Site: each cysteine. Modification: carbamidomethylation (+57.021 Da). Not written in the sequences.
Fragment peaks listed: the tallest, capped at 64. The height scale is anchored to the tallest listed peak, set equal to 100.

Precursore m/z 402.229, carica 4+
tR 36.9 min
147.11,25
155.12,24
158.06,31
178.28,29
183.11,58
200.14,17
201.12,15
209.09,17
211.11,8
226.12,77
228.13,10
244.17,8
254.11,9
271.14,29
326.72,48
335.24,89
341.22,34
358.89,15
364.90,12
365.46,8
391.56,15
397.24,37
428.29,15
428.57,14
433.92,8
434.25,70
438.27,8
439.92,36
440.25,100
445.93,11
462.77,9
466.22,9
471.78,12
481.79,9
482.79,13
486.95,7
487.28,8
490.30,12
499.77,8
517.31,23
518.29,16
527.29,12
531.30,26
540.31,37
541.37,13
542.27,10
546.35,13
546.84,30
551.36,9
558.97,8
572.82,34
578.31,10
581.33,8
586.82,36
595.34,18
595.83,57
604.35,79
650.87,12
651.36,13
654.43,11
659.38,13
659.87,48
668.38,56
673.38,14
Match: (carb)-NLQDLVRGIRNHK, 0.65
Precursor neutral mass: 1604.887 Da
Annotation:
147.11	y1+
490.30	y8++
546.84	y9++
364.90	y9+++
604.35	y10++
668.38	y11++
445.93	y11+++
158.06	b1+
271.14	b2+
481.79	y8-NH3++
659.38	y11-H2O++
659.87	y11-NH3++
254.11	b2-NH3+

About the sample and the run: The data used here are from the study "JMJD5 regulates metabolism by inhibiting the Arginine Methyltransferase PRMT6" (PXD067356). The study covers Homo sapiens and Mus musculus. Sample details: genotype: JMJD5 wild type. Proteins were subjected to digestion with trypsin. Fragmentation by HCD; spectra measured on Orbitrap Fusion Lumos.